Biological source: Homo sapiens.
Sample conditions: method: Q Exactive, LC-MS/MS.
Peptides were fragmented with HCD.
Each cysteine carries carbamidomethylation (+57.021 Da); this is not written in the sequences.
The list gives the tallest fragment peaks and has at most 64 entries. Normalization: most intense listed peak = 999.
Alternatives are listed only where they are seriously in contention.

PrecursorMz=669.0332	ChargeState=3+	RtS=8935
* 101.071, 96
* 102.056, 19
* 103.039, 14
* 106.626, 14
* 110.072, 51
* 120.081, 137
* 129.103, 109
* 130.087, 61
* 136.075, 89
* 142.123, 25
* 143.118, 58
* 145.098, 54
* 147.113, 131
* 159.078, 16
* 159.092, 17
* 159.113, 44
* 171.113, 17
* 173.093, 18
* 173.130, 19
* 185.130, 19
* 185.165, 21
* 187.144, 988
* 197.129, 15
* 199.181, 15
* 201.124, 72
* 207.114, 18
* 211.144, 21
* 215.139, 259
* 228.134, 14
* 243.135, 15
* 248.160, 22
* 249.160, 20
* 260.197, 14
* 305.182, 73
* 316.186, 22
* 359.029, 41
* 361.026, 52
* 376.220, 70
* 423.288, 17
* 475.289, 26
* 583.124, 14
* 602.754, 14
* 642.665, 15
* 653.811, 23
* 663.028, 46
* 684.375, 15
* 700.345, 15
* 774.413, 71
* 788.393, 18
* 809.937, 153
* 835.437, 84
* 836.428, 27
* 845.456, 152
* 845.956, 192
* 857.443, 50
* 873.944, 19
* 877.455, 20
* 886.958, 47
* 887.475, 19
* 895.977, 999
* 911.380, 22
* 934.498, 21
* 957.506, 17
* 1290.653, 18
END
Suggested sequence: TITAATRLGGEVSCLVAGTK
ID confidence: 0.99
PTMs: only the fixed ones; Formula: C84H149N25O29S; Theoretical neutral mass: 2004.0674 Da; Error: +5.2 ppm; Explained intensity: 77%; Neutral mass: 2004.078 Da; Residues the ladder does not order: T1-I2, T6-E11, S13-L15
Peaks accounted for:
895.977 → y18²⁺
187.144 → a2
215.139 → b2
845.956 → y17²⁺ M+1
809.937 → y16²⁺
845.456 → y17²⁺
147.113 → y1
129.103 → y1-H2O
835.437 → y8
305.182 → y3
774.413 → y15²⁺
376.220 → y4
130.087 → y1-NH3
143.118 → int LG-CO
145.098 → int TA-CO
886.958 → y18-H2O²⁺
663.028 → precursor-H2O³⁺
475.289 → y5
316.186 → b3
248.160 → y2
934.498 → y9
887.475 → y18-NH3²⁺
102.056 → imm. E
173.093 → int TA
171.113 → int LG
159.078 → int GT
197.129 → b2-H2O
700.345 → b14-H2O²⁺
228.134 → int LGG